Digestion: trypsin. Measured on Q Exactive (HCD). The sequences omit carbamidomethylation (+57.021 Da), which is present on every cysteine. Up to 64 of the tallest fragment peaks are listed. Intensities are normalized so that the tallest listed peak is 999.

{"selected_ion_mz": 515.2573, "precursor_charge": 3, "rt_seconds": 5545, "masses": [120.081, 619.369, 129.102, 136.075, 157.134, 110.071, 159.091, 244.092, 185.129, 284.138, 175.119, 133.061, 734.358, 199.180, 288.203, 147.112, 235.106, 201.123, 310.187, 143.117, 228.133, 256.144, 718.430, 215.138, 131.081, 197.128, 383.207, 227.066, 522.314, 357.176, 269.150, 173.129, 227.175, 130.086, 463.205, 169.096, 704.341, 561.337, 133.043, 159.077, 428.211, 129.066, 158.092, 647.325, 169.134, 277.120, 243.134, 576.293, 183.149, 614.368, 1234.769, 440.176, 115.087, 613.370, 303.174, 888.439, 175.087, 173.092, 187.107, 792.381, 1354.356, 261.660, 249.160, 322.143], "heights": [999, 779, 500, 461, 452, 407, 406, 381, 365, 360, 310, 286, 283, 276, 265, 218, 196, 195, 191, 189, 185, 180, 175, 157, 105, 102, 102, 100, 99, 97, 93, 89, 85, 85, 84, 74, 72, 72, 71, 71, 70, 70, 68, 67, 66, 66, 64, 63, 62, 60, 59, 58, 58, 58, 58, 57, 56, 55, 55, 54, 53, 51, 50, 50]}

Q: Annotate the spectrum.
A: 175.119: y1, 303.174: y2, 463.205: y3, 576.293: y4, 647.325: y5, 734.358: y6, 159.077: b2, 322.143: b3, 158.092: y1-NH3, 792.381: b7-H2O, 131.081: a2, 120.081: immonium F, 133.043: immonium C(cam), 136.075: immonium Y

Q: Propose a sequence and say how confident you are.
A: SAYFELVSALCQR 99%

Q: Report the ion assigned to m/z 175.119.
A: m/z 175.119 is assigned as y1, that is, the last residue (R), charge 1+.

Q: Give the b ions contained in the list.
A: b2 and b3.

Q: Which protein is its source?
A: E3 ubiquitin-protein ligase listerin (LTN1, O94822), residues 273 to 285.

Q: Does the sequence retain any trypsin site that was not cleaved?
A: No site was missed.